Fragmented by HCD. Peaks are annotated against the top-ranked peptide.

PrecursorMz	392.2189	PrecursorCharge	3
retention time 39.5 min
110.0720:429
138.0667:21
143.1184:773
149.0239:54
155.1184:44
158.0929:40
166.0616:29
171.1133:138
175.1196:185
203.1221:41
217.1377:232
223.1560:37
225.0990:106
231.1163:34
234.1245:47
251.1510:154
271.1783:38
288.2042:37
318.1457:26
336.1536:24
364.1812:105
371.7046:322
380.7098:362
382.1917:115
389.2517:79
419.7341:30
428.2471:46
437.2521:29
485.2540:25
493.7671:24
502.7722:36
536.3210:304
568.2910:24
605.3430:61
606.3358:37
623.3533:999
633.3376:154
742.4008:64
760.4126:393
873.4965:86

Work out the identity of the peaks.
imm(H) at 110.0720, a(2) at 143.1184, y(1)-NH3 at 158.0929, b(2) at 171.1133, y(1) at 175.1196, VM-CO internal at 203.1221, LH-CO internal at 223.1560, HS internal at 225.0990, VM internal at 231.1163, LH internal at 251.1510, y(2)-NH3 at 271.1783, y(2) at 288.2042, SFT-H2O internal at 318.1457, SFT internal at 336.1536, y(6)-H2O 2+ at 371.7046, y(6) 2+ at 380.7098, MLH internal at 382.1917, y(3) at 389.2517, y(7)-H2O 2+ at 428.2471, y(7) 2+ at 437.2521, LHSF internal at 485.2540, y(8)-H2O 2+ at 493.7671, y(8) 2+ at 502.7722, y(4) at 536.3210, y(5)-H2O at 605.3430, y(5) at 623.3533, y(6)-H2O at 742.4008, y(6) at 760.4126, y(7) at 873.4965

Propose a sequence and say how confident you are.
AVMLHSFTLR (almost certain)

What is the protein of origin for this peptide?
Pre-mRNA-processing factor 19 (PRPF19, Q9UMS4), residues 84 to 93.

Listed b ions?
b2.

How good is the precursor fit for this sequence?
+1.7 ppm, based on a calculated m/z of 392.2182.

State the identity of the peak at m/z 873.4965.
m/z 873.4965 is labelled y(7), which refers to the last 7 residues (LHSFTLR), charge 1+.